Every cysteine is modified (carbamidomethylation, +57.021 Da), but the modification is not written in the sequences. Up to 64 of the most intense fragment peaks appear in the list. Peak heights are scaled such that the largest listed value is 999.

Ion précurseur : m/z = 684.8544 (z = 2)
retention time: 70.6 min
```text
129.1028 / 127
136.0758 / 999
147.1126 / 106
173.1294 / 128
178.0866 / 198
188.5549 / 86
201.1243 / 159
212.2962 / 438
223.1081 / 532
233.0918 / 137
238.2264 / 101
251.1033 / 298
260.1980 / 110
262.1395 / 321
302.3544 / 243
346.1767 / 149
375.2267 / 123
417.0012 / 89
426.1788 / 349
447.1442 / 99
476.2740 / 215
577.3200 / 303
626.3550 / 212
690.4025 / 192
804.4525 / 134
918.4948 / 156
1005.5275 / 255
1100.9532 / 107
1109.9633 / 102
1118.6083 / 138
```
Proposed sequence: YSLSNNITTLDK [0.99]
Modifications: none
Molecular formula: C59H97N15O22
Theoretical neutral mass: 1367.6933 Da
Residues the ladder does not order: Y1-S2
What each peak is: 129.1028 y1-H2O; 136.0758 immonium Y; 147.1126 y1; 173.1294 int(SL-CO); 201.1243 int(SL); 223.1081 a2; 233.0918 b2-H2O; 251.1033 b2; 262.1395 y2; 346.1767 b3-H2O; 375.2267 y3; 476.2740 y4; 577.3200 y5; 690.4025 y6; 804.4525 y7; 918.4948 y8; 1005.5275 y9; 1118.6083 y10

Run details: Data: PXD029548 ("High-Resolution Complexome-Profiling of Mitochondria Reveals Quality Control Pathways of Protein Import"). Origin (species): Saccharomyces cerevisiae. The sample: material: isolated mitochondria; extract: digitonin-solubilised protein complexes, blue native gel slice; fraction: gel slice 113. Digestion protease: trypsin. Instrument for these spectra: Orbitrap Exploris 480.